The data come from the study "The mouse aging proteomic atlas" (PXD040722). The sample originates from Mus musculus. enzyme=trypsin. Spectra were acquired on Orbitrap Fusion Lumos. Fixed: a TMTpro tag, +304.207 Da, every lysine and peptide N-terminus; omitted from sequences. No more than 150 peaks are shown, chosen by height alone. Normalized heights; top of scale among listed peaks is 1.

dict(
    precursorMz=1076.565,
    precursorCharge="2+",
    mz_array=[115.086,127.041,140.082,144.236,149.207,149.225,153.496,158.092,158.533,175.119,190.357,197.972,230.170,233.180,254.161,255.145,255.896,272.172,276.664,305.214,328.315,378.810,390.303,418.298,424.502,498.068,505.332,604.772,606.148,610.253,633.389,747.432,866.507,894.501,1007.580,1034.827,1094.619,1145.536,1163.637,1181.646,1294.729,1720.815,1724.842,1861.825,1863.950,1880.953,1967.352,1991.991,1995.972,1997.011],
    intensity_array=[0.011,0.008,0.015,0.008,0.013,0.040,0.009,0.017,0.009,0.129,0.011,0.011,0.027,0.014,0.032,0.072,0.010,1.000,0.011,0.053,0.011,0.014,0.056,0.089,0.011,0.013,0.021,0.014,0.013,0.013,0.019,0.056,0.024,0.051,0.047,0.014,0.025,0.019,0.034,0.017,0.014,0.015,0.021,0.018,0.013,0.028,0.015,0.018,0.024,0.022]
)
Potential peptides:
* ISQNFLSSINEDIDPR (firm, 99%)
Mods: only the fixed ones
Chemical formula: C87[13C]7H151N23[15N]2O32
Theoretical neutral mass: 2151.1133 Da
Protein: Active breakpoint cluster region-related protein (Abr, Q5SSL4)
Position in protein: 273-288
Protein's organism: Mus musculus
Neutral mass: 2151.115 Da
Order taken from the database: N10-D14
Peak annotations: 175.119 y1 +R, 272.172 y2 +P, 1145.536 y10, 418.298 b1 +I, 505.332 b2 +S, 633.389 b3 +Q, 747.432 b4 +N, 894.501 b5 +F, 1007.580 b6 +L, 1094.619 b7 +S, 1181.646 b8 +S, 1294.729 b9 +I, 1880.953 b14, 158.092 y1-NH3, 254.161 y2-H2O, 255.145 y2-NH3, 1163.637 b8-H2O, 390.303 a1, 866.507 a5, 305.214 intact tag